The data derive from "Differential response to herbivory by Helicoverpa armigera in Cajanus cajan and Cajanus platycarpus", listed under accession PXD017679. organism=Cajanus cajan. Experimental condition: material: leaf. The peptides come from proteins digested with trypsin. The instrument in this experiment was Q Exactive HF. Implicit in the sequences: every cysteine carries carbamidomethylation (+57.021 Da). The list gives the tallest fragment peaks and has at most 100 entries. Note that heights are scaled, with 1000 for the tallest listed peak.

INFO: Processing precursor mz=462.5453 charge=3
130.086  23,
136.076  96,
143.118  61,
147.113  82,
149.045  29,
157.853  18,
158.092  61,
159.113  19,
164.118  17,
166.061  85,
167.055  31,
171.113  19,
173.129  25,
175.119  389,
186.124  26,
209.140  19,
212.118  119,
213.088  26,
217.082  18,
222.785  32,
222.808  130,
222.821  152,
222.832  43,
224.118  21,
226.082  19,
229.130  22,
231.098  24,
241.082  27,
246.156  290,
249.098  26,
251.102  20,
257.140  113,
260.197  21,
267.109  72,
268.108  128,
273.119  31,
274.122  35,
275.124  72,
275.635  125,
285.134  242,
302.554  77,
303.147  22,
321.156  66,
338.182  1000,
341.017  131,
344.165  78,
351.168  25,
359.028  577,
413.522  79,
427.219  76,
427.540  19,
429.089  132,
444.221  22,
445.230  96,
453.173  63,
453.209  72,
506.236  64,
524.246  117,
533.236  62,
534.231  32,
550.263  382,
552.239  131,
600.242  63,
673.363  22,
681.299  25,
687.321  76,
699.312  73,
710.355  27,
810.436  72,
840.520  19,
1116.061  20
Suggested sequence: FHEEGVHPDYR
P(correct): 99%
Modifications: none
Precursor mass error: -1.4 ppm
Cleavages seen: 8 of 10
Protein match: Protein transport protein SEC24 (KK1_022365, A0A151TNT2)
Location: 563-573
Order not fixed by the main ion series: E3-G5
Fragment annotation: y(1) +R = 175.119, y(2) +Y = 338.182, y(3) +D = 453.209, y(4) +P = 550.263, y(4)++ = 275.635, y(5) +H = 687.321, y(5)++ = 344.165, y(10)+++ = 413.522, b(2) +FH = 285.134, b(5) +EEG = 600.242, b(6) +V = 699.312, y(1)-NH3 = 158.092, y(2)-NH3 = 321.156, y(4)-NH3 = 533.236, b(6)-H2O = 681.299, a(2) = 257.140, int. PD = 213.088, int. HE-H2O = 249.098, int. HE = 267.109, int. HEEG = 453.173, immonium Y = 136.076